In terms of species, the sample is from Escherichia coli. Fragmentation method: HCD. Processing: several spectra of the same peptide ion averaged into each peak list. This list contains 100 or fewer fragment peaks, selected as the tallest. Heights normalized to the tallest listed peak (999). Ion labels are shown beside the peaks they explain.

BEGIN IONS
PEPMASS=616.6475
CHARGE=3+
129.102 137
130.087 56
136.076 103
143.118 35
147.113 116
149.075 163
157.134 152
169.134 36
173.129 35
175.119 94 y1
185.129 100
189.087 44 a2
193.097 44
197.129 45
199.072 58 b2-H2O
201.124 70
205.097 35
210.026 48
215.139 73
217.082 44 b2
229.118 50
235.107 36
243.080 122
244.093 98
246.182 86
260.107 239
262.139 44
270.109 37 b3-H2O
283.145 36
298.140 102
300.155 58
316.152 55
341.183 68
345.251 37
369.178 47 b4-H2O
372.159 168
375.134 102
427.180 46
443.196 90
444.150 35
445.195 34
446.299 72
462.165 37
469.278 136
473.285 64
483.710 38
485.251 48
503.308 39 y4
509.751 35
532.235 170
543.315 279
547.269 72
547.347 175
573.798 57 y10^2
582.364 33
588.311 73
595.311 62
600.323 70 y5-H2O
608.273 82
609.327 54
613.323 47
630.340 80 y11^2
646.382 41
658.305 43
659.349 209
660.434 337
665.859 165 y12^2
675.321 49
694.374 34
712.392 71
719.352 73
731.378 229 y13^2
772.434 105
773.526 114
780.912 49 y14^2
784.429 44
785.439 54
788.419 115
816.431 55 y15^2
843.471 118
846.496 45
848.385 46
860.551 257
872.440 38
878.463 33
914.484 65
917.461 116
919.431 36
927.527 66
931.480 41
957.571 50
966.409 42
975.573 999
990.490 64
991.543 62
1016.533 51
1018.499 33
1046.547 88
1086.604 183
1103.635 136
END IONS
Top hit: ESAVMAITANELDTARR [90%]
Mods: none | Elemental formula: C75H130N24O28S | Share of listed intensity explained: 12% | Cleavages seen: 8 of 16 | Organism: Escherichia coli | Order not fixed by the main ion series: E1-S2, T8-D13, T14-R16